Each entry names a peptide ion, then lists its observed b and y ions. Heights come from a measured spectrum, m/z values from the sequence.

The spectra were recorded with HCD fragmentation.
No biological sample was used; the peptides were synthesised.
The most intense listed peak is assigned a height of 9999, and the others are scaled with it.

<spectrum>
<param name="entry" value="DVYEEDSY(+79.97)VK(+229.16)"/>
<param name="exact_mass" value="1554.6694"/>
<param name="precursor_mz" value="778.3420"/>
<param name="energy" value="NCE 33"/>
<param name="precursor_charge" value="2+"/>
<masses>215.1026 376.2757 378.1660 460.7200 475.3441 507.2086 671.2943 718.3738 805.4058 920.4328 1049.4753 1178.5179</masses>
<heights>2400 9999 1700 700 5297 700 900 2300 4599 4899 1600 1100</heights>
<annotation>"b2" "y1" "b3" "y5(2+)" "y2" "b4" "y8(2+)" "y3" "y4" "y5" "y6" "y7"</annotation>
</spectrum>

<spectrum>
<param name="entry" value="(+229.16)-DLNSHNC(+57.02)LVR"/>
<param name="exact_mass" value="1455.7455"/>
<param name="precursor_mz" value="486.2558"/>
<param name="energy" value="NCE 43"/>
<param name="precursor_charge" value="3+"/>
<masses>175.1190 274.1874 345.1971 387.2714 398.7112 399.7056 455.7326 458.2812 535.7480 547.3021 572.3242 659.3562 661.3450 796.4151 798.4039 885.4360 999.4789</masses>
<heights>7289 1666 9999 1666 1042 1042 1666 6459 417 4375 9999 5209 7289 417 1250 417 208</heights>
<annotation>"y1" "y2" "b1" "y3" "b5(2+)" "y6(2+)" "b6(2+)" "b2" "b7(2+)" "y4" "b3" "b4" "y5" "b5" "y6" "y7" "y8"</annotation>
</spectrum>

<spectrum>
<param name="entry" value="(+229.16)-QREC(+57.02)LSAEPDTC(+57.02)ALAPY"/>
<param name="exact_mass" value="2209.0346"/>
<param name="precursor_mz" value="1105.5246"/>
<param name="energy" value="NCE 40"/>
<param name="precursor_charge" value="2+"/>
<masses>182.0812 279.1339 350.1711 358.2288 514.3299 602.3031 643.3725 650.8295 708.3430 758.8668 838.8821 874.4007 916.4872 1003.5192 1074.5564 1203.5990 1415.6786 1516.7263</masses>
<heights>400 9999 700 800 400 7099 500 1100 8598 2300 2500 1000 300 900 1400 6899 2400 300</heights>
<annotation>"y1" "y2" "y3" "b1" "b2" "b8(2+)" "b3" "b9(2+)" "b10(2+)" "b11(2+)" "b12(2+)" "b13(2+)" "b5" "b6" "b7" "b8" "b10" "b11"</annotation>
</spectrum>

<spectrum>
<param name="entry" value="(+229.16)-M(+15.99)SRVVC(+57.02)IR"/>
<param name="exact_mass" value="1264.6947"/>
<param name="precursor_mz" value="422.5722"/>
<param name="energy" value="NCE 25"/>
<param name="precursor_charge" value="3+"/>
<masses>175.1190 224.6205 274.1547 288.2030 310.6730 323.6889 360.2072 377.2056 409.7414 445.2555 448.2337 464.2376 489.7567 546.2988 547.3021 646.3705</masses>
<heights>9999 704 1409 1831 4787 704 563 2113 2253 6337 8871 845 6054 3803 9013 5912</heights>
<annotation>"y1" "y3(2+)" "y4(2+)" "y2" "b3(2+)" "y5(2+)" "b4(2+)" "b1" "b5(2+)" "y7(2+)" "y3" "b2" "b6(2+)" "b7(2+)" "y4" "y5"</annotation>
</spectrum>

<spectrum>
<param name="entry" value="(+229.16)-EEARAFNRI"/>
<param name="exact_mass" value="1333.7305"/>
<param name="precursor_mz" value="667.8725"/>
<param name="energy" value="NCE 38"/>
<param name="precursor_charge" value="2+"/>
<masses>288.2030 358.2004 359.2128 402.2459 424.2485 467.2532 488.2554 488.7698 524.2747 549.3143 559.2925 602.3253 620.3515 715.3936 776.4526 847.4897 933.4991 976.5323 1047.5421</masses>
<heights>676 270 1892 270 1756 270 2702 2162 1216 405 540 9999 1351 676 135 810 135 405 1081</heights>
<annotation>"y2" "b4(2+)" "b1" "y3" "y7(2+)" "b6(2+)" "b2" "y8(2+)" "b7(2+)" "y4" "b3" "b8(2+)" "y5" "b4" "y6" "y7" "b6" "y8" "b7"</annotation>
</spectrum>